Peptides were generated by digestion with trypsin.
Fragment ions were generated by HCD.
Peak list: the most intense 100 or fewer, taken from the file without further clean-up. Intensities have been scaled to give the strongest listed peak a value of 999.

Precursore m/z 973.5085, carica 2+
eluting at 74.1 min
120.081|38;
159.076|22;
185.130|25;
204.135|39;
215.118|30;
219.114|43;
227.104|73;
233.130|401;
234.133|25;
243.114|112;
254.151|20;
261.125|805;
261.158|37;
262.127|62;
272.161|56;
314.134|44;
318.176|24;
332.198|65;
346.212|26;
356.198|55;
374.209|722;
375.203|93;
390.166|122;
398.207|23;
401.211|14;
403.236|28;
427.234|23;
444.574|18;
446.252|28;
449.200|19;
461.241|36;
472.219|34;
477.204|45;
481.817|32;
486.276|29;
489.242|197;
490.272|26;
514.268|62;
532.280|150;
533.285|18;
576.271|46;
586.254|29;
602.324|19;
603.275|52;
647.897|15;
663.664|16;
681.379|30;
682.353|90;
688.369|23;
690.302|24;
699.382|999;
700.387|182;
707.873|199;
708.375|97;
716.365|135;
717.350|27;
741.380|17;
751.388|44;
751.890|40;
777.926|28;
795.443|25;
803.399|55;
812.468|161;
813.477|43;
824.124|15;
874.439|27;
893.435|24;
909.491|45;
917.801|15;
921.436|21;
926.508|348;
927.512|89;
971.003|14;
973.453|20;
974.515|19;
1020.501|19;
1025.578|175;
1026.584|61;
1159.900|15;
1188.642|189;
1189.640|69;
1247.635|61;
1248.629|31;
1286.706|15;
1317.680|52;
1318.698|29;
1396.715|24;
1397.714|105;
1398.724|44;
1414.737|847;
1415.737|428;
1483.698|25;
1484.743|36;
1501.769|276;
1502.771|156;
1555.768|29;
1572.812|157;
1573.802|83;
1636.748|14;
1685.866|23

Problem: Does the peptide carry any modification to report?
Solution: Yes: acetylation on the N-terminus.

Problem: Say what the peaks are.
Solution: y2 +GK 204.135, y3 +N 318.176, y4 +G 375.203, y5 +N 489.242, y6 +I 602.324, y7 +P 699.382, y8 +L 812.468, y9 +N 926.508, y10 +V 1025.578, y11 +Y 1188.642, y12 +E 1317.680, y13 +P 1414.737, y13 2+ 707.873, y14 +S 1501.769, y14 2+ 751.388, y15 +A 1572.812, b2 +[+42.0106]-AF 261.125, b3 +L 374.209, b5 +AS 532.280, b8 +PEY 921.436, b9 +V 1020.501, b11 +NL 1247.635, y5-NH3 472.219, y7-NH3 682.353, y8-NH3 795.443, y13-H2O 1396.715, y13-NH3 1397.714, y14-NH3 1484.743, y15-NH3 1555.768, b2-H2O 243.114, b3-H2O 356.198, b4-H2O 427.234, b5-H2O 514.268, a2 233.130, a3 346.212, internal AS 159.076, internal LA 185.130, internal PE 227.104, internal LAS-H2O 254.151, internal LAS 272.161, internal SPE 314.134, internal FLA 332.198, internal PEY 390.166, internal PEYVN 603.275, internal PEYVNL 716.365, F immonium 120.081, a2 iso1 234.133, b2 iso1 262.127, b5 iso1 533.285, y7 iso1 700.387, y13 2+ iso1 708.375, y14 2+ iso1 751.890, y8 iso1 813.477, y9 iso1 927.512, y10 iso1 1026.584, y11 iso1 1189.640, b11 iso1 1248.629, y13-NH3 iso1 1398.724, y13 iso1 1415.737, y14 iso1 1502.771

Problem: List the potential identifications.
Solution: {"[+42.0106]-AFLASPEYVNLPINGNGK": "99%"}

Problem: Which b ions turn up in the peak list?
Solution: b2, b3, b5, b8, b9 and b11.

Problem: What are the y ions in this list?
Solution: y2, y3, y4, y5, y6, y7, y8, y9, y10, y11, y12, y13, y14 and y15.